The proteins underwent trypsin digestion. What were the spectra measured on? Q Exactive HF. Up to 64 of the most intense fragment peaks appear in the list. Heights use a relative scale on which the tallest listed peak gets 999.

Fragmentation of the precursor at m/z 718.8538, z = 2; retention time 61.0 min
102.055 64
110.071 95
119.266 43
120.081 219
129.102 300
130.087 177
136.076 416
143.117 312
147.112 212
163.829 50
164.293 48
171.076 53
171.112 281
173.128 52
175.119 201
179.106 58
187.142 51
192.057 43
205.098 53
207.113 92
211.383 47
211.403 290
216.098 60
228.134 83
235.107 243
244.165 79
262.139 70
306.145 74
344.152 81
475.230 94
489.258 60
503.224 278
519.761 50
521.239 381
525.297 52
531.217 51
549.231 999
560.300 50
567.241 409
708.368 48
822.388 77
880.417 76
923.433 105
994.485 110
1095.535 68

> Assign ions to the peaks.
y1+ +K	147.112
y2+ +D	262.139
y4+ +NI	489.258
y5+ +A	560.300
y7+ +DF	822.388
y8+ +T	923.433
y9+ +A	994.485
y10+ +T	1095.535
b2+ +VA	171.112
b3+ +G	228.134
y1-H2O+	129.102
y1-NH3+	130.087
a2+	143.117
int. AGNT	344.152
imm. F	120.081

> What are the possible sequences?
1) VAGNTATDFANIDK [almost certain]

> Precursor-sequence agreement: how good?
Error -0.9 ppm vs. calculated m/z 718.8544.

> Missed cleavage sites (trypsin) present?
No missed cleavages.